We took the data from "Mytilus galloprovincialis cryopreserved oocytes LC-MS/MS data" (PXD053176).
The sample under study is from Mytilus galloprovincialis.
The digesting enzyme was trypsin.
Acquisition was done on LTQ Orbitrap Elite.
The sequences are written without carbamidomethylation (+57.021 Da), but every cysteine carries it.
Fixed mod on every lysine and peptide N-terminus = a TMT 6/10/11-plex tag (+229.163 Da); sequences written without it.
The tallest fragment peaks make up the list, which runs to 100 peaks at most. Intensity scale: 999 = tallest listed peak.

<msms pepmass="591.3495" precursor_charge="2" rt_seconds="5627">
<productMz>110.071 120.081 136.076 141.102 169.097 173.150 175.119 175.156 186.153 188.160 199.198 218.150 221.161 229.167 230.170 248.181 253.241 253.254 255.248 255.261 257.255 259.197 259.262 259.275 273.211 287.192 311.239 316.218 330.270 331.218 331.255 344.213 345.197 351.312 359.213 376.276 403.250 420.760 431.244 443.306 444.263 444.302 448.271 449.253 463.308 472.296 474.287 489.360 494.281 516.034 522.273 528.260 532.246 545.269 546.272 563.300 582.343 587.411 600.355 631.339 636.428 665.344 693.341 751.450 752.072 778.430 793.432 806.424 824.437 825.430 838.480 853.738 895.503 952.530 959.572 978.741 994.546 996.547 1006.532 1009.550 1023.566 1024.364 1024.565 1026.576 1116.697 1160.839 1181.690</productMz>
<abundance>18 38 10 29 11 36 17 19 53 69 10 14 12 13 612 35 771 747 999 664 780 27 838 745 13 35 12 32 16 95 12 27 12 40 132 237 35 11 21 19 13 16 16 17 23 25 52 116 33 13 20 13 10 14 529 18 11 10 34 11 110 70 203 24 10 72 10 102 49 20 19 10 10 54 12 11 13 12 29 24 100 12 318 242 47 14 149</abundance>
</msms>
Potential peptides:
* GGSDFLK - almost certain
Mods: only the fixed ones; Chemical formula: C48[13C]8H90N10[15N]2O15; Precursor error: -1.1 ppm; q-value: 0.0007; Measured neutral mass: 1180.684 Da; Order not fixed by the main ion series: none
Labelled peaks:
120.081: imm. F
230.170: tag ion
259.197: a1
287.192: b1
316.218: a2
344.213: b2
376.276: y1
403.250: a3
431.244: b3
489.360: y2
528.260: b4-H2O
546.272: b4
582.343: prec-H2O^2
636.428: y3
665.344: a5
693.341: b5
751.450: y4
778.430: a6
806.424: b6
838.480: y5
895.503: y6
1181.690: prec